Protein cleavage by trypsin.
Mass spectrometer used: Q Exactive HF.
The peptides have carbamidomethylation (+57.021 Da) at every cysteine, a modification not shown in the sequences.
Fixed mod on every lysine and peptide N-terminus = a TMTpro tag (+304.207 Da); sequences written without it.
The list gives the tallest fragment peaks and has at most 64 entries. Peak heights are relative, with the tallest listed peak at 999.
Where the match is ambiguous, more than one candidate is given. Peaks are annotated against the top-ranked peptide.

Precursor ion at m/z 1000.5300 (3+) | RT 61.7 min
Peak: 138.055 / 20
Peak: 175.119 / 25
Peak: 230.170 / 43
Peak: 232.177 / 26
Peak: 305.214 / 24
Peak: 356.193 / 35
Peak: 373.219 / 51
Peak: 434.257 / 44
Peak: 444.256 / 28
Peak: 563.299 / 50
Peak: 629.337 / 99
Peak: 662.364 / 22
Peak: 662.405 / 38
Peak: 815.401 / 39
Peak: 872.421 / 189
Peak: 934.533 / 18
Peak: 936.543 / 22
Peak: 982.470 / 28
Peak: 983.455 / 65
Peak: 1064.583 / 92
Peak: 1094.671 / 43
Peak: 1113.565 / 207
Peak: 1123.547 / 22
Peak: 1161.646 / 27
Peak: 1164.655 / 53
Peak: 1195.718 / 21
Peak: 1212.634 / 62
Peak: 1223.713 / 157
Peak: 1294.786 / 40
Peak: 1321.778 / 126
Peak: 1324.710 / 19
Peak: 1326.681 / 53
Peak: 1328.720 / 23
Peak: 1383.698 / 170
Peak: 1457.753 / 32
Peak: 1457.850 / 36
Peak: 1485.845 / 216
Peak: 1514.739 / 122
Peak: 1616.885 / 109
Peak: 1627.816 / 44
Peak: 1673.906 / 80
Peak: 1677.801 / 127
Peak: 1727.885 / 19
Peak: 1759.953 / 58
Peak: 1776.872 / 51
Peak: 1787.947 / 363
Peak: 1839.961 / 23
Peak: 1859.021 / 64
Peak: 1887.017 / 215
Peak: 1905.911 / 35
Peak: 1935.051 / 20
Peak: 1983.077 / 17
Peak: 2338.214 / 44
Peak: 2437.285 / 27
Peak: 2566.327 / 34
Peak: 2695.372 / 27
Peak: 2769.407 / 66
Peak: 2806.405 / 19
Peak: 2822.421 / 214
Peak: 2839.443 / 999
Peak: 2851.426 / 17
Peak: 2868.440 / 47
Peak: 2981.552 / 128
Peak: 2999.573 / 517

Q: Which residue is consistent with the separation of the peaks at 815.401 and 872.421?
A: The residue matching the gap of 57.020 is glycine (G), residue mass 57.021.

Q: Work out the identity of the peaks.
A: y1 (175.12); y3 (373.22); y4 (444.26); y6 (629.34); y8 (815.40); y9 (872.42); y11 (1113.57); y12 (1212.63); y13 (1326.68); y14 (1383.70); y15 (1514.74); y16 (1677.80); y17 (1776.87); y18 (1905.91); y19 (2338.21); y20 (2437.29); y21 (2566.33); b1 (434.26); b2 (563.30); b3 (662.36); b4 (1094.67); b5 (1223.71); b7 (1485.85); b8 (1616.89); b9 (1673.91); b10 (1787.95); b11 (1887.02); b13++ (1064.58); y3-NH3 (356.19); y10-H2O (982.47); y10-NH3 (983.46); b12-NH3 (1983.08); a5 (1195.72); a7 (1457.85); a10 (1759.95); a11 (1859.02); precursor (2999.57); intact tag (305.21)

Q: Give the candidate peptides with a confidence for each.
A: EEVKEVYMGNVIQGGEGQAPTR, 0.99

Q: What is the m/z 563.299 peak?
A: The ion b2 gives the peak at m/z 563.299; it corresponds to the first 2 residues (EE), charge 1+.

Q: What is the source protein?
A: Acetyl-CoA acetyltransferase, mitochondrial (Acat1, P17764), residues 81 to 102.

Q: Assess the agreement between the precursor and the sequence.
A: The error is +0.1 ppm relative to the theoretical m/z of 1000.5299.

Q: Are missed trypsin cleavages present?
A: The enzyme failed to cut after K4, giving a count of 1.